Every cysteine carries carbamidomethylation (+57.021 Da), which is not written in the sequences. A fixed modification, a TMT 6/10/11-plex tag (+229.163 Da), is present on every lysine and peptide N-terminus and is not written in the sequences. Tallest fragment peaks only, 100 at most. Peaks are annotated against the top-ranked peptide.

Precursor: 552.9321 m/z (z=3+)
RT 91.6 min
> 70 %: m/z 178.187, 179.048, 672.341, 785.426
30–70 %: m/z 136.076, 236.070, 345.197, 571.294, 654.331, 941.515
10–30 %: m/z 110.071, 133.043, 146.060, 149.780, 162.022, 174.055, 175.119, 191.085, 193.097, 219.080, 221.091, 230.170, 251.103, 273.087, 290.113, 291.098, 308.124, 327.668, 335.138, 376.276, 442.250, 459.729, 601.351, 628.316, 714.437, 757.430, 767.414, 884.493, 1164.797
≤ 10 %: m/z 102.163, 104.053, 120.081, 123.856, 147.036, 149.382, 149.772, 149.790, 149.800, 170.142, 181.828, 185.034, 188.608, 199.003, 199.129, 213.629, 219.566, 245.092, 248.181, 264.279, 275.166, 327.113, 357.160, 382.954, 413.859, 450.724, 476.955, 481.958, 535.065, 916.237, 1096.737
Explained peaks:
- 104.053: imm. M
- 133.043: imm. C(cam)
- 136.076: imm. Y
- 179.048: y1
- 191.085: SM-CO internal
- 193.097: GY-CO internal
- 219.080: SM internal
- 221.091: GY internal
- 230.170: intact tag
- 236.070: y2
- 251.103: YS internal
- 290.113: GYS-H2O internal
- 308.124: GYS internal
- 335.138: y3
- 345.197: b1
- 442.250: b2
- 571.294: b3
- 654.331: b4-H2O
- 672.341: b4
- 757.430: a5
- 767.414: b5-H2O
- 785.426: b5
- 884.493: b6
- 941.515: b7
Best candidate: DPETLVGYSMVGC (prob. 99%)
Modifications: only the fixed ones | Formula: C68[13C]4H114N15[15N]O24S2 | Calculated mass: 1655.7738 Da | Precursor error: +0.4 ppm | Intensity explained: 59% | Species: Homo sapiens | Neutral mass: 1655.774 Da | Peptide ends: one end was not made by the enzyme | Order not fixed by the main ion series: Y8-M10

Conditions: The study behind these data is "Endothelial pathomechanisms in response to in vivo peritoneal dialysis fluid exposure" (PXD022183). The material is from Homo sapiens. Enzyme: trypsin. The mass spectrometer used was Q Exactive, with HCD as the fragmentation method.